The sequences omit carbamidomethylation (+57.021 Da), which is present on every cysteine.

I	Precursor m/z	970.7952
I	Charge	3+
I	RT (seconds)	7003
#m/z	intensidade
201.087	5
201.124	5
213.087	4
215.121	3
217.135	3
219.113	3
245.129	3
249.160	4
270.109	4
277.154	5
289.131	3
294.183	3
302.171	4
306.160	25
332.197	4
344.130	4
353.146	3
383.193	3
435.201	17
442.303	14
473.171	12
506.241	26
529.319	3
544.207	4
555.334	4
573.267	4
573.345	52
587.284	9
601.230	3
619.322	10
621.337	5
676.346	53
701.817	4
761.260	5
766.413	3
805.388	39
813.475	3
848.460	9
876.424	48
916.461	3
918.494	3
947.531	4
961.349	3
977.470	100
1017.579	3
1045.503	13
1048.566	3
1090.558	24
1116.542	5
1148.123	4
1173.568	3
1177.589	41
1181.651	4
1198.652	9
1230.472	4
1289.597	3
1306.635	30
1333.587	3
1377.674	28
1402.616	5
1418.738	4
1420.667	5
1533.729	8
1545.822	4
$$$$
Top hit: KTVLMPDMEAGCSLAESITAEGIAEMR (prob. 99%)
Modified residues: only the fixed ones
Calculated monoisotopic mass: 2909.3643 Da
Share of listed intensity explained: 84%
Bond coverage: 19 of 26
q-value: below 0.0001
Source protein: Quinolinate synthase (nadA, A1BAF2)
Location: 119-145
Order not shown by the fragments: K1-L4, P6-M8, S13-L14, M26-R27
Fragment annotation:
| m/z | ion |
|---|---|
| 201.087 | internal-EA |
| 201.124 | internal-TV |
| 213.087 | internal-PD |
| 289.131 | y2-NH3 |
| 302.171 | internal-SIT |
| 306.160 | y2 |
| 344.130 | internal-MPD |
| 435.201 | y3 |
| 442.303 | b4 |
| 473.171 | internal-PDME |
| 506.241 | y4 |
| 544.207 | internal-PDMEA |
| 555.334 | b5-H2O |
| 573.345 | b5 |
| 587.284 | b11^2+ |
| 601.230 | internal-PDMEAG |
| 619.322 | y5 |
| 676.346 | y6 |
| 701.817 | b13-H2O^2+ |
| 805.388 | y7 |
| 876.424 | y8 |
| 916.461 | b8 |
| 977.470 | y9 |
| 1045.503 | b9 |
| 1090.558 | y10 |
| 1116.542 | b10 |
| 1173.568 | b11 |
| 1177.589 | y11 |
| 1289.597 | y12-NH3 |
| 1306.635 | y12 |
| 1333.587 | b12 |
| 1377.674 | y13 |
| 1402.616 | b13-H2O |
| 1533.729 | b14 |

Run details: The sample was obtained from Paracoccus denitrificans PD1222. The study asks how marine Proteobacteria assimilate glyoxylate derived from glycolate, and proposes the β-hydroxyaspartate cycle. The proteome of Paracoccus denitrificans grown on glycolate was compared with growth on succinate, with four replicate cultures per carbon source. Experimental condition: strain: PD1222; material: cells; time: mid-exponential phase; extract: SDS lysate, tryptic peptides (SP3). Protease used: trypsin. The measurements were made on Q Exactive.